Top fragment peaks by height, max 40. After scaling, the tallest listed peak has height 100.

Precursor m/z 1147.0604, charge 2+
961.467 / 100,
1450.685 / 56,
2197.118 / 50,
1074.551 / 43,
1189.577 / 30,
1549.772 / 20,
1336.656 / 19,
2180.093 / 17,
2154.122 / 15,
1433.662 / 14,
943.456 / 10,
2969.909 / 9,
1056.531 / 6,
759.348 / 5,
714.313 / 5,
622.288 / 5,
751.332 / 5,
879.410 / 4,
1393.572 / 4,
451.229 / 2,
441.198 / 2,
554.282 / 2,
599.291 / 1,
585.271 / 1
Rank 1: SMLEPWVNFDIPIENMETK
Chance of being right: 0.45
Close rivals: SMLEPWVNFDIPLENMETK (0.45)
Precursor neutral mass: 2292.106 Da
Ion assignments (first sequence): 622.288: y5, 751.332: y6, 961.467: y8, 1074.551: y9, 1189.577: y10, 1336.656: y11, 1450.685: y12, 1549.772: y13, 943.456: y8-H2O, 1056.531: y9-H2O, 1433.662: y12-NH3, 585.271: int. PIENM, 714.313: int. PIENME, 759.348: int. PWVNFD

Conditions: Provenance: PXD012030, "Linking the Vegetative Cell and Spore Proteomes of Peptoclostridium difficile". Sample organism: Clostridioides difficile 630. Experimental condition: strain: 630; method: 15N metabolic labelling; ZIC-HILIC fractionation; nanoLC FT-ICR MS/MS. For digestion, trypsin was used.